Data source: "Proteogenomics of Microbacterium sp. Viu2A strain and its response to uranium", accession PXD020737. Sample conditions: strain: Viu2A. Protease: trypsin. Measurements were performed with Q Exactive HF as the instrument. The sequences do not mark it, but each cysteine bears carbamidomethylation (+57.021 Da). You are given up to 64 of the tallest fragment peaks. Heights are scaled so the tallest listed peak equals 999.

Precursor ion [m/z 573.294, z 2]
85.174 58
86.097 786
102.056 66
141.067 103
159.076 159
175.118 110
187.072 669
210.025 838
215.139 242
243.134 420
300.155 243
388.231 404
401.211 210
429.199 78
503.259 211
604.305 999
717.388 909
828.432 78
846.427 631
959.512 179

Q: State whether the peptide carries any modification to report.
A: Negative.

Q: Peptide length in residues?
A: Number of residues: 10.

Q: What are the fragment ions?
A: L/I immonium at 86.097, E immonium at 102.056, a2 at 159.076, y1 at 175.118, b2 at 187.072, IT internal at 215.139, EL internal at 243.134, b3 at 300.155, y3 at 388.231, b4 at 429.199, y4 at 503.259, y5 at 604.305, y6 at 717.388, y7-H2O at 828.432, y7 at 846.427, y8 at 959.512

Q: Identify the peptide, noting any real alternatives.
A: GELEITDVNR [very high]

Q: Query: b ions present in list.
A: b2, b3 and b4.

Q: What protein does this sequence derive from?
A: Glucose-1-phosphate thymidylyltransferase (MTE01_03420, A0A4Y3QHE6, Microbacterium testaceum), residues 192 to 201 (shared; other genes: 1).

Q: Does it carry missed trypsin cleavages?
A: No missed sites.